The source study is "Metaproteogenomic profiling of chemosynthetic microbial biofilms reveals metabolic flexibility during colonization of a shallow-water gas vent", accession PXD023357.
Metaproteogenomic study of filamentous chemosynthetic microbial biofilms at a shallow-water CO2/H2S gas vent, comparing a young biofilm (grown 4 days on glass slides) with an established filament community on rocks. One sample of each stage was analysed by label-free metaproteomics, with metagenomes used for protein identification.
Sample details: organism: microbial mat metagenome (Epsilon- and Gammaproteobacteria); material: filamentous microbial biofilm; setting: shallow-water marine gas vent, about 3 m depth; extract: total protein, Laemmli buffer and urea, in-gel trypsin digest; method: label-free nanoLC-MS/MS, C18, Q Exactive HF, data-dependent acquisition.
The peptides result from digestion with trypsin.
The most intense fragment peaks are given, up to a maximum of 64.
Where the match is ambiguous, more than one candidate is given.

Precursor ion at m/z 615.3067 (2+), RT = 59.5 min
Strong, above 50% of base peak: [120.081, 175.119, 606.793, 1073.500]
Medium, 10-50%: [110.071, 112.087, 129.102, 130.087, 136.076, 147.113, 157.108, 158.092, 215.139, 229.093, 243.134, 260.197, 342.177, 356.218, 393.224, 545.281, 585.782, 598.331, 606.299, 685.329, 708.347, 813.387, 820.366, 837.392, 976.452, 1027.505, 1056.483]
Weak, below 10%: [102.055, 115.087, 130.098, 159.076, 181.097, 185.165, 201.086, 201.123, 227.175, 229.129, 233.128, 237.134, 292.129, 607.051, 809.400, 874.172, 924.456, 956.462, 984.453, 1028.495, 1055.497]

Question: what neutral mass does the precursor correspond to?
Neutral mass: 1228.599 Da; formula: (m/z − 1.00728) × 2.

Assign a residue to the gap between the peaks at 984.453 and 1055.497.
Difference 71.044, in line with alanine (A) (residue mass 71.037).

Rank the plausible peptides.
RPYQYEFAR
Confidence: very strong, 99%

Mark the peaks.
102.06: immonium E; 112.09: immonium R-NH3; 120.08: immonium F; 136.08: immonium Y; 157.11: y1-H2O; 158.09: y1-NH3; 175.12: y1; 229.13: y2-NH3; 237.13: b2-NH3; 292.13: int(YQ); 393.22: y3; 545.28: b4; 606.30: p-H2O^2+; 606.79: p-NH3^2+; 685.33: y5; 708.35: b5; 813.39: y6; 820.37: b6-NH3; 837.39: b6; 956.46: a7; 976.45: y7; 984.45: b7; 1055.50: b8; 1056.48: y8-NH3; 1073.50: y8

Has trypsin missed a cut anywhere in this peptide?
Count: 0.

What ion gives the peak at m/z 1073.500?
The signal at m/z 1073.500 corresponds to y8, namely the last 8 residues (PYQYEFAR), charge 1+.

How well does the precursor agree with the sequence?
The theoretical value, m/z 615.3067, yields a relative error of 0.0 ppm.